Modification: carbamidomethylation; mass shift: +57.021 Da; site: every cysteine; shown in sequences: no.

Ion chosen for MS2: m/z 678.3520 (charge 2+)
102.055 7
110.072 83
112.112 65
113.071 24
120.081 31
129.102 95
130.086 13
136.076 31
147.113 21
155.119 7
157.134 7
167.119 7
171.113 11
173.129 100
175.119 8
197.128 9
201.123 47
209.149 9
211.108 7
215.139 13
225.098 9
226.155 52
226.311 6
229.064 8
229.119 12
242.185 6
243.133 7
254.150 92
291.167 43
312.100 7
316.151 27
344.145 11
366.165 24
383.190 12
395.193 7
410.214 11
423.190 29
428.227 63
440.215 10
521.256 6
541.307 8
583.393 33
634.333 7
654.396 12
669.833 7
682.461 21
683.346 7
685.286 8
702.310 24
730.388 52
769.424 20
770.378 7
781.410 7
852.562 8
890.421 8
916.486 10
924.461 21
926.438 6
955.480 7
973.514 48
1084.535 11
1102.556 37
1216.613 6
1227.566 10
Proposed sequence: [Delta:H(2)C(2)]-INEGFDLLHSGK
Conf.: more likely than not, 65%
Precursor neutral mass: 1354.689 Da
What each peak is: 129.102: y1-H2O; 254.150: b2; 110.072: imm. H; 112.112: a1; 428.227: y4; 226.155: a2; 973.514: y9; 201.123: int(DL-CO); 291.167: y3; 1102.556: y10; 120.081: imm. F; 423.190: b4-NH3; 702.310: b6; 366.165: b3-NH3; 147.113: y1; 769.424: y7; 130.086: y1-NH3; 229.119: int(DL); 654.396: y6; 383.190: b3; 1084.535: y10-H2O; 410.214: y4-H2O; 440.215: b4; 916.486: y8; 225.098: int(HS); 685.286: b6-NH3; 541.307: y5; 669.833: precursor-NH3 2+; 102.055: imm. E; 1216.613: y11

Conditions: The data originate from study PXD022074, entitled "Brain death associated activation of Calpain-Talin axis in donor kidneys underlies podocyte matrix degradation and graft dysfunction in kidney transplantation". Sampled organism(s): Homo sapiens. Conditions of this sample: run type: fraction series; material: kidney cortex biopsy, pooled; fraction: gel slice 15. Cleavage enzyme: trypsin. For these measurements the instrument was Q Exactive HF.